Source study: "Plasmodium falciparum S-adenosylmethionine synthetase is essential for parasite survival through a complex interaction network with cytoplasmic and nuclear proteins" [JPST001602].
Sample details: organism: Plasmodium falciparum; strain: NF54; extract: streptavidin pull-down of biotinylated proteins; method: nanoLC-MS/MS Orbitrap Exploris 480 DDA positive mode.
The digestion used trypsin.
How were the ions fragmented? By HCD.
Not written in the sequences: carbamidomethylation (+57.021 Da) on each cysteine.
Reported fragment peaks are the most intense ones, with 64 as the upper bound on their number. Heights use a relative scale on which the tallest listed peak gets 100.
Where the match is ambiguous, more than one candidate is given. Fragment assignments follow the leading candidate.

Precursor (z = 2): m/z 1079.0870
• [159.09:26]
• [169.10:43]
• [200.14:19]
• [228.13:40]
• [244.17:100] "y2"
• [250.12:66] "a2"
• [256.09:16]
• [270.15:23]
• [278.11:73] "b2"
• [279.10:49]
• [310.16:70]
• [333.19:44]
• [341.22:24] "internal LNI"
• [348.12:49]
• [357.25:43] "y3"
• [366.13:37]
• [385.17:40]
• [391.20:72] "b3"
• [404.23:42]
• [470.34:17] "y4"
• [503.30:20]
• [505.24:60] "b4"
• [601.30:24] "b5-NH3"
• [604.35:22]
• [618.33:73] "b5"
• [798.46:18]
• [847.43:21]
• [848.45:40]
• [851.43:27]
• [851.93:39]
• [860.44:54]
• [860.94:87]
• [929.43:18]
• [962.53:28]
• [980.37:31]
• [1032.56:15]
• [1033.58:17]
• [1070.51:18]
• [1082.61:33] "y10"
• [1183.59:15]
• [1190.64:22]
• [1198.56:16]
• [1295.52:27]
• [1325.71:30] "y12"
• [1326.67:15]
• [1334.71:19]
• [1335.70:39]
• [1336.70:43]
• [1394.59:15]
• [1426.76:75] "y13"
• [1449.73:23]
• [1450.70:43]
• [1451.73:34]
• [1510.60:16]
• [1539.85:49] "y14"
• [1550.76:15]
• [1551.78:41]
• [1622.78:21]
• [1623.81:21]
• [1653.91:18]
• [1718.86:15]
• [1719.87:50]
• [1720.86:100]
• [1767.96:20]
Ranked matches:
  NYLNIITNEGNINDVILPK	near certain
Modifications: none; Elemental formula: C96H157N25O31; Intensity explained: 32%; Bond coverage: 10 of 18; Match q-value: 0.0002; Measured neutral mass: 2156.159 Da; Order not fixed by the main ion series: N1-Y2, N8-E9, G10-V15, P18-K19
Likely interfering peptide: YDSAPATDGSGTALGWTVAWK, charge 2, m/z 1077.51; its peaks: 279.10 is b2, 333.19 is y2, 366.13 is b3, 404.23 is y3, 503.30 is y4, 604.35 is y5